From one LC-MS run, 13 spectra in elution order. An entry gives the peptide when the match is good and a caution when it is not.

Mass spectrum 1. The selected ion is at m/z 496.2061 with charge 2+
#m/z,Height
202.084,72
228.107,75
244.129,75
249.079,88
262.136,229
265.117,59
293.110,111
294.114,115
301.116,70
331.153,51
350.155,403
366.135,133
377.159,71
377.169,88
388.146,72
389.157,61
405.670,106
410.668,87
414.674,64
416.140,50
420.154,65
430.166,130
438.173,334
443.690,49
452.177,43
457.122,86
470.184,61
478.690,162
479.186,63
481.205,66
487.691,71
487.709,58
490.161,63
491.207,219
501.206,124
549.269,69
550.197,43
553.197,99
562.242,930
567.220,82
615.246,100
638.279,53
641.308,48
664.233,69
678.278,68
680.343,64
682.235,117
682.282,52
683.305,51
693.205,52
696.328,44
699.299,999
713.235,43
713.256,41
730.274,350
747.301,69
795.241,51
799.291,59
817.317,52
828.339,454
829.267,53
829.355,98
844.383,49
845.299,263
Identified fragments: 262.136 y2+, 377.169 y3+, 491.207 y4+, 562.242 y5+, 699.299 y6+, 350.155 y6++, 828.339 y7+, 414.674 y7++, 293.110 b2+, 430.166 b3+, 501.206 b4+, 615.246 b5+, 730.274 b6+, 845.299 b7+, 244.129 y2-H2O+, 682.282 y6-NH3+, 405.670 y7-H2O++, 713.256 b6-NH3+, 265.117 a2+, 487.691 precursor-NH3++, 416.140 ANDD internal, 438.173 HAND internal
Best hit: YEHANDDK (0.99)
Error: -6.7 ppm | Residues the ladder does not order: none

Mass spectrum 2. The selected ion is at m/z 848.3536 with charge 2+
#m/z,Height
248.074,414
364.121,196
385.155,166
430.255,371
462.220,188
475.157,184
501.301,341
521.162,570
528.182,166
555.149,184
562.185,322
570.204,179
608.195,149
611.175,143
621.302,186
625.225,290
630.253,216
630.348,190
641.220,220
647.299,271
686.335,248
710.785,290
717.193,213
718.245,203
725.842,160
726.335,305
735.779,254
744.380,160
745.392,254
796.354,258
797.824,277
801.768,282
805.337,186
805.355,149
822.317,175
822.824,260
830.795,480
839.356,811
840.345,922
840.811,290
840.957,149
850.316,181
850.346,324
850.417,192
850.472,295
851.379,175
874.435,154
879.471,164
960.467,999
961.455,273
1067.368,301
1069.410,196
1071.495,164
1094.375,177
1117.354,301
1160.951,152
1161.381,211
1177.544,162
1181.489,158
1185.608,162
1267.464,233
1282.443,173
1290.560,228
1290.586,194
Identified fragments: 501.301 y5+, 630.348 y6+, 744.380 y7+, 960.467 y9+, 1290.586 y12+, 248.074 b2+, 521.162 b5+, 608.195 b6+, 1071.495 y10-NH3+, 718.245 b7-H2O+, 839.356 precursor-H2O++
Best hit: SC[+57.0215]GTDSQSENEASPVK (0.99)
Error: -7.5 ppm | Residues the ladder does not order: S1-C2, G3-T4, S8-E9, A12-K16

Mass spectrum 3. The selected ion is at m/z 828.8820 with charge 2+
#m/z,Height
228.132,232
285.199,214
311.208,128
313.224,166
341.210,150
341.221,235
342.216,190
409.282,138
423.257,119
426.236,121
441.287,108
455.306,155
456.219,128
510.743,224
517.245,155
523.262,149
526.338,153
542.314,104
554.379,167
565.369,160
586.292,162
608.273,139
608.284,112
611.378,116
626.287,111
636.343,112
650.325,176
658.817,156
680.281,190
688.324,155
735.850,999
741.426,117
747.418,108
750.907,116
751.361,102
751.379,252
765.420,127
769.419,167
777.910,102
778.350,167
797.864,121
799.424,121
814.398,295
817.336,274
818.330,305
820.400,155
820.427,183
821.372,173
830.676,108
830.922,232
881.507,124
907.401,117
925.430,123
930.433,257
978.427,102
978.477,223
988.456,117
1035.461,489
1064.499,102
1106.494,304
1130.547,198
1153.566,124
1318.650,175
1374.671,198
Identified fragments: 680.281 y7+, 817.336 y8+, 930.433 y9+, 1130.547 y11+, 658.817 y12++, 735.850 y14++, 626.287 b6+, 608.284 b6-H2O+
Best hit: GEPGWVTIHGMAGC[+57.0215]GK (0.90)
Error: -3.2 ppm | Residues the ladder does not order: G1-E2, P3-G4, G10-K16

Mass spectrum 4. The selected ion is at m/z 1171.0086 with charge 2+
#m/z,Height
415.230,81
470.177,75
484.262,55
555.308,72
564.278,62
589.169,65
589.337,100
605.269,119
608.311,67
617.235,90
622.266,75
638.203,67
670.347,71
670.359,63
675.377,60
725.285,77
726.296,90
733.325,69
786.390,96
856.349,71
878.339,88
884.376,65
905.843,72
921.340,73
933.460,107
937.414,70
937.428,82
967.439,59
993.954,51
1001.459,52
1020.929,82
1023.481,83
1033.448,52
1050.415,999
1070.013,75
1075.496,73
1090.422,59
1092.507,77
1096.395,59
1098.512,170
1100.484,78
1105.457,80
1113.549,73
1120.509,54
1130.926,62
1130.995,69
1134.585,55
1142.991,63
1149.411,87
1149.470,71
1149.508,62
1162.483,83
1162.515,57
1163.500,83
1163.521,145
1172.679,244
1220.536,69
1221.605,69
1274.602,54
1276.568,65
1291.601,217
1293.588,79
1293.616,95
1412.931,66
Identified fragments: 1050.415 y9+, 1149.470 y10+, 1220.536 y11+, 555.308 b5+, 670.347 b6+, 1291.601 b12+, 1162.483 precursor-NH3++
Best hit: ALQLEDGSFC[+57.0215]AVPEGSENDM[+15.9949]R (0.90)
Error: +1.2 ppm | Residues the ladder does not order: A1-E5, G7-C10, P13-R21

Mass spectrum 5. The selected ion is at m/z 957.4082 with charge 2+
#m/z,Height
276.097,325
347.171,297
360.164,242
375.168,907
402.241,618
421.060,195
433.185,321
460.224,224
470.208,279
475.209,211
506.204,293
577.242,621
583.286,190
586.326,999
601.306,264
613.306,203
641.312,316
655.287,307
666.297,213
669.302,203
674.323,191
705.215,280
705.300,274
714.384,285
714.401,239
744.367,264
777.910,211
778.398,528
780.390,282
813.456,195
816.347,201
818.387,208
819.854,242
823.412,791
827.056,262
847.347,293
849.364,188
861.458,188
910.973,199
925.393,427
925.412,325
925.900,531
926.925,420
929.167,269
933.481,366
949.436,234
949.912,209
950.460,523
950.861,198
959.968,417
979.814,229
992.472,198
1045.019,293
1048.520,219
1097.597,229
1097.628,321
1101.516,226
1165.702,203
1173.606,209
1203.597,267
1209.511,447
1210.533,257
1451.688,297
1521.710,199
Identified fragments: 402.241 y3+, 992.472 y8+, 1209.511 y10+, 669.302 y11++, 819.854 y14++, 276.097 b3+, 375.168 b4+, 506.204 b5+, 577.242 b6+, 705.300 b7+, 347.171 a4+
Best hit: M[+15.9949]AGVMAQC[+57.0215]GGLEC[+57.0215]MLNR (0.85); alternatively something unlisted (0.15)
Error: -3.5 ppm | Residues the ladder does not order: M1-G3, C8-G9, G10-M14, L15-R17

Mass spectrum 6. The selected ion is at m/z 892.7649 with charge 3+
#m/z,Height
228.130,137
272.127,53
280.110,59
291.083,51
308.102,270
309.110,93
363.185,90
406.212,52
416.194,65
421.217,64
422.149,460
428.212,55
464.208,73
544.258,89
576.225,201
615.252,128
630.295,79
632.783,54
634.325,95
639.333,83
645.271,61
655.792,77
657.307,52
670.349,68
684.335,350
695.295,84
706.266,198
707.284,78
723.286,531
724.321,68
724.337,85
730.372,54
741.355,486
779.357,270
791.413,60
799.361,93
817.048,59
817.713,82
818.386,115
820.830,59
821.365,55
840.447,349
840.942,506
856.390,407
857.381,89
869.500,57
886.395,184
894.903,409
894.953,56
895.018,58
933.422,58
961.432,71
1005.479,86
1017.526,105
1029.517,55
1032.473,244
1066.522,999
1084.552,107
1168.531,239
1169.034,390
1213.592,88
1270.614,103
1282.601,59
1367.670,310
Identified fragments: 406.212 y3+, 630.295 y5+, 1032.473 y9+, 655.792 y11++, 961.432 y16++, 1168.531 y20++, 779.357 y20+++, 817.048 y21+++, 228.130 b2+, 634.325 b11++, 1169.034 y20++ isotope
Best hit: LNLPESTHVEFVMFSTDVSHC[+57.0215]VK (0.90)
Error: +0.2 ppm | Residues the ladder does not order: L1-N2, P4-T7, H8-F11, M13-F14, S15-V18, S19-H20, C21-K23

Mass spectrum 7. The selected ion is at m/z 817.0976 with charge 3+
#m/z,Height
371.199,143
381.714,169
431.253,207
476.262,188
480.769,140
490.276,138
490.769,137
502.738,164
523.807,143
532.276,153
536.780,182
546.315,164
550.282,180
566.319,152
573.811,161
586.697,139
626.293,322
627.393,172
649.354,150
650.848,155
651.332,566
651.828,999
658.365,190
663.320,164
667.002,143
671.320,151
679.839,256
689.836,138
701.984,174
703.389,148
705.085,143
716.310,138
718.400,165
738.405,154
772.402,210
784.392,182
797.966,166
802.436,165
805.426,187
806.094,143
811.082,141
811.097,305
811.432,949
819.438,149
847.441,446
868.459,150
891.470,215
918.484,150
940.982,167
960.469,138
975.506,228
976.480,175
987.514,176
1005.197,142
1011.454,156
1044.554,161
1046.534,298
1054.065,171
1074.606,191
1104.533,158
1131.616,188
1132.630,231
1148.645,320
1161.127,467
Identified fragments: 718.400 y6+, 847.441 y7+, 975.506 y8+, 1046.534 y9+, 651.332 y12++, 679.839 y13++, 1161.127 y23++, 546.315 b11++, 1148.645 b12+, 987.514 b20++, 550.282 y10-H2O++, 671.320 y13-NH3++, 1044.554 y20-H2O++, 480.769 b10-H2O++, 1074.606 b11-NH3+, 1131.616 b12-NH3+, 566.319 b12-NH3++, 658.365 b14-NH3++, 811.097 precursor-H2O+++, 811.432 precursor-NH3+++, 1132.630 b12-NH3+ isotope
Best hit: QSGAIIHTVALGPSAAQELEELSK (0.90)
Error: -6.1 ppm | Residues the ladder does not order: S2-L11, P13-A15, L19-E20, E21-K24

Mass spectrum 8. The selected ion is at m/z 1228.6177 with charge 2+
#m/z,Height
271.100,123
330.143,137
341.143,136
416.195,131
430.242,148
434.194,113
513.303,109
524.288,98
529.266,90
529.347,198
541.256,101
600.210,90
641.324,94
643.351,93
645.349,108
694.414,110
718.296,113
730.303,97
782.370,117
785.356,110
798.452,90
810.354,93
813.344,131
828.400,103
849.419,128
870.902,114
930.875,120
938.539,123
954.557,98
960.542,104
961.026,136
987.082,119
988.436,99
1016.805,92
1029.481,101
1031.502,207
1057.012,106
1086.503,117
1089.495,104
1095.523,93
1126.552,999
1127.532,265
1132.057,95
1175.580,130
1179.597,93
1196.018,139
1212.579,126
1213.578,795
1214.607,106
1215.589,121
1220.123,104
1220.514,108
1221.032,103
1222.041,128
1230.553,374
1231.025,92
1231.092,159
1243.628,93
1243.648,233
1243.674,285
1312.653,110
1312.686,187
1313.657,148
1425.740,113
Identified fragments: 1029.481 y9+, 1126.552 y10+, 1213.578 y11+, 1312.653 y12+, 1425.740 y13+, 1031.502 b9+, 1243.648 b11+, 1057.012 y19-NH3++, 1312.686 b12-H2O+, 1313.657 b12-NH3+, 1220.123 precursor-NH3++, 416.195 NVAM internal
Best hit: INVAMIC[+57.0215]QTLVSPPEGNQEISR (0.60); alternatively something unlisted (0.40)

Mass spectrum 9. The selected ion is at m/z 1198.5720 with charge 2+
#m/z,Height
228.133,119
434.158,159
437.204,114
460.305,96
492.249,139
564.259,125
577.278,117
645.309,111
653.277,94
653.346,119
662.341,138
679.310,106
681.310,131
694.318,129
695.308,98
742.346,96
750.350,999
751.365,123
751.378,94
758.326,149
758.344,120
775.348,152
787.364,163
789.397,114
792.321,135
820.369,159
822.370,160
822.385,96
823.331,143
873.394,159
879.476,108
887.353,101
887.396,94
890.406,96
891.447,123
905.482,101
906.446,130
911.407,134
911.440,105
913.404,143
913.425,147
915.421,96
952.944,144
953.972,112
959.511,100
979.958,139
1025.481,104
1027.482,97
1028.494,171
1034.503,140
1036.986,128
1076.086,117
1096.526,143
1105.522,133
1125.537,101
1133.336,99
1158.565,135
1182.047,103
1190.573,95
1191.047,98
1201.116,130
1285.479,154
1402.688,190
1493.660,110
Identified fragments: 750.350 y6+, 913.425 y7+, 1402.688 y11+, 952.944 y17++, 492.249 b5+, 694.318 b7+, 822.385 b9+
Best hit: FISGSMAGATAQTFIYPMEVM[+15.9949]K (0.50); alternatively FISGSMAGATAQTFIYPM[+15.9949]EVMK (0.40)

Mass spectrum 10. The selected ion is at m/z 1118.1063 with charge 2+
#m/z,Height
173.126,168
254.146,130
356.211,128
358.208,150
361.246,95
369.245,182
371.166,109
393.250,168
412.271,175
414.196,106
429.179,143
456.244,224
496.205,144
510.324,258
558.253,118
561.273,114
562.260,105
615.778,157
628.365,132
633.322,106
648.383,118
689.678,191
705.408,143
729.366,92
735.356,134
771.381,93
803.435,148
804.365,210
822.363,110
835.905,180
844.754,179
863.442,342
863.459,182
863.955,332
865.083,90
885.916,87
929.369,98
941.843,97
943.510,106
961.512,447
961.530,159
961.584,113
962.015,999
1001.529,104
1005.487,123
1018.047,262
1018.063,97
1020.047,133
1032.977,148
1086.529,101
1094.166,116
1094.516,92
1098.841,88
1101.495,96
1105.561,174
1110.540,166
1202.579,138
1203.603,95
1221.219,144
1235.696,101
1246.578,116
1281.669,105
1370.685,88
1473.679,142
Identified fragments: 361.246 y3+, 648.383 y6+, 705.408 y7+, 1235.696 y13+, 863.442 y17++, 961.512 y19++, 1018.047 y20++, 510.324 b5+, 393.250 b4-H2O+, 173.126 a2+, 962.015 y19++ isotope
Best hit: SLLPVPYTEAASLSTGSTVTIK (0.90)
Error: -2.9 ppm | Residues the ladder does not order: S1-L2, P4-V5, P6-E9, A10-T15, S17-V19, T20-K22

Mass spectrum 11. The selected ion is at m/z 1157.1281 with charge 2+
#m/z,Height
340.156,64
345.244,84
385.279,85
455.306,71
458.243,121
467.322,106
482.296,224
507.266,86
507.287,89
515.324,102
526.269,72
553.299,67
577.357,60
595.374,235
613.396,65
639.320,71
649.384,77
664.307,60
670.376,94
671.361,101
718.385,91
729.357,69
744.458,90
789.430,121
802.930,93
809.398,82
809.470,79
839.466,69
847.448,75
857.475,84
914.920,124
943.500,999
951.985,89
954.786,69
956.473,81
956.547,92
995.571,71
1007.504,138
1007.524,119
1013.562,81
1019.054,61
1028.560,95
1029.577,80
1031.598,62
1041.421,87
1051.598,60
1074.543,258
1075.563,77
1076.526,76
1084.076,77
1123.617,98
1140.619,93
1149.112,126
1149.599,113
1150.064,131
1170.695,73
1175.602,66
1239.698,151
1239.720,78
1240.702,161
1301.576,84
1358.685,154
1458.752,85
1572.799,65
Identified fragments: 345.244 y3+, 718.385 y6+, 789.430 y7+, 943.500 y9+, 1074.543 y10+, 1358.685 y13+, 1572.799 y15+, 1007.524 y19++, 613.396 b6+, 1140.619 b11+, 1239.698 b12+, 595.374 b6-H2O+, 839.466 b8-NH3+, 1123.617 b11-NH3+, 458.243 VC[+57.0215]VV internal, 1240.702 b12+ isotope
Best hit: LSVLTVQDVGQVMPGANVC[+57.0215]VVK (0.90)
Error: +8.0 ppm | Residues the ladder does not order: L1-V3, L4-V6, D8-V9, G10-Q11, P14-G15, N17-C19, V20-K22

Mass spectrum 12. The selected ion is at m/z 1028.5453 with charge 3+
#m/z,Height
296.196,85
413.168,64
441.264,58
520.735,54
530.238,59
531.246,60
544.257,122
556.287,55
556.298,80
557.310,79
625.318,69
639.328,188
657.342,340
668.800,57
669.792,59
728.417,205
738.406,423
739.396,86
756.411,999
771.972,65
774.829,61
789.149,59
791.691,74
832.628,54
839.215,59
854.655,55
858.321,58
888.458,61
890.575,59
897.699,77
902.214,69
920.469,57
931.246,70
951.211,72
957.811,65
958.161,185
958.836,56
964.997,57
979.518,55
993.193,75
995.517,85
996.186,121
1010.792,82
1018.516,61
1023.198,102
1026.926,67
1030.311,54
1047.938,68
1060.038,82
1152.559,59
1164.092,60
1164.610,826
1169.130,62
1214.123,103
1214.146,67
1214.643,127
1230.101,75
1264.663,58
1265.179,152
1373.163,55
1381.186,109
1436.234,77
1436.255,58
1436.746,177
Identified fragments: 1018.516 y8+, 1164.610 y21++, 1214.146 y22++, 1264.663 y23++, 1436.234 y26++, 995.517 y27+++, 441.264 b4+, 556.298 b5+, 657.342 b6+, 756.411 b7+, 964.997 y17-NH3++, 639.328 b6-H2O+, 738.406 b7-H2O+, 728.417 a7+, 1214.643 y22++ isotope, 1436.746 y26++ isotope
Best hit: VLLDDTVPLTAAIEASQSLQSHTEYIIR (0.60); alternatively something unlisted (0.40)

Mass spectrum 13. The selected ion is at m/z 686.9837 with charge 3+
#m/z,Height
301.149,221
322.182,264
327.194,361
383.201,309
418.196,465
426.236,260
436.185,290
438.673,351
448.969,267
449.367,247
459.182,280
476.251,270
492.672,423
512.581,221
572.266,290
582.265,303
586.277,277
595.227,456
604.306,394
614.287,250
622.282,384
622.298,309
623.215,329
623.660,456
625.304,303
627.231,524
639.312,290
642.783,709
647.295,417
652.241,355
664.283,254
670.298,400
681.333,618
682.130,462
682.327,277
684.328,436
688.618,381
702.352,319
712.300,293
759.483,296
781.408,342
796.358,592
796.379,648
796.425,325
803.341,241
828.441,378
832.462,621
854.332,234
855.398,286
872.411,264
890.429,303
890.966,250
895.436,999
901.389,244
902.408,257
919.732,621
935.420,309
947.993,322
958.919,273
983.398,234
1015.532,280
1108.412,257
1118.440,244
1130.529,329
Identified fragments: 322.182 y2+, 582.265 y4+, 681.333 y5+, 796.358 y6+, 895.436 y7+, 476.251 b4+, 639.312 b5+, 622.282 b5-NH3+
Best hit: FLTNYYQSFVDVMEFR (0.90)
Error: -12.8 ppm | Residues the ladder does not order: F1-N4, Y6-F9, M13-E14, F15-R16

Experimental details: The sample was obtained from Homo sapiens. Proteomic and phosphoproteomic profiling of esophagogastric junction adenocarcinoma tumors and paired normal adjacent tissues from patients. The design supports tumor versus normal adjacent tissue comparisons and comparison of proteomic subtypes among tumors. Tissue ground under liquid nitrogen, lysed, TCA precipitated, trypsin digested; phosphopeptides enriched by IMAC; nanoElute reversed-phase gradient, timsTOF Pro in PASEF mode. The sample: material: esophagogastric junction tissue. The proteins had been digested by trypsin.